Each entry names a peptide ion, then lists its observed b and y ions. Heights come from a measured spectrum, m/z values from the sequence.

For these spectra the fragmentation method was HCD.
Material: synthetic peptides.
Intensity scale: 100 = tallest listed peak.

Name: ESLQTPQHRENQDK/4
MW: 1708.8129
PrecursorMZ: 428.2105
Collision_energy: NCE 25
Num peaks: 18
147.113 7 y1
217.082 2 b2
262.140 1 y2
384.523 53 y9+++
395.196 4 y6++
418.206 100 y10+++
440.881 1 b11+++
460.892 16 y11+++
461.225 11 b8++
463.726 17 y7++
498.587 12 y12+++
504.241 2 y4
527.597 4 y13+++
527.755 11 y8++
576.281 74 y9++
626.805 37 y10++
690.834 10 y11++
926.444 1 y7

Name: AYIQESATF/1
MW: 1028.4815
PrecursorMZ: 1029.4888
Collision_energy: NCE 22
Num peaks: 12
235.108 10 b2
267.134 4 y2
348.192 14 b3
425.203 3 y4
476.250 22 b4
554.246 18 y5
605.293 72 b5
682.304 41 y6
692.325 48 b6
763.362 86 b7
795.388 16 y7
864.410 100 b8

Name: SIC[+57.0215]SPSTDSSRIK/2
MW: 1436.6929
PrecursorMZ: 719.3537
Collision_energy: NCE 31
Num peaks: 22
147.113 5 y1
201.123 25 b2
260.197 2 y2
361.154 26 b3
416.298 1 y3
447.238 2 y8++
448.186 6 b4
495.764 35 y9++
503.330 3 y4
539.280 15 y10++
545.239 1 b5
590.362 15 y5
619.296 72 y11++
675.838 2 y12++
705.389 7 y6
806.437 8 y7
848.345 2 b8
893.469 11 y8
990.521 100 y9
1077.553 51 y10
1178.511 1 b11
1237.584 33 y11

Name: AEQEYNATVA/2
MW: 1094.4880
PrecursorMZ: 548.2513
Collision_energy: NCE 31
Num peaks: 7
189.123 62 y2
201.087 100 b2
329.146 20 b3
458.188 17 b4
621.251 18 b5
735.294 29 b6
806.332 34 b7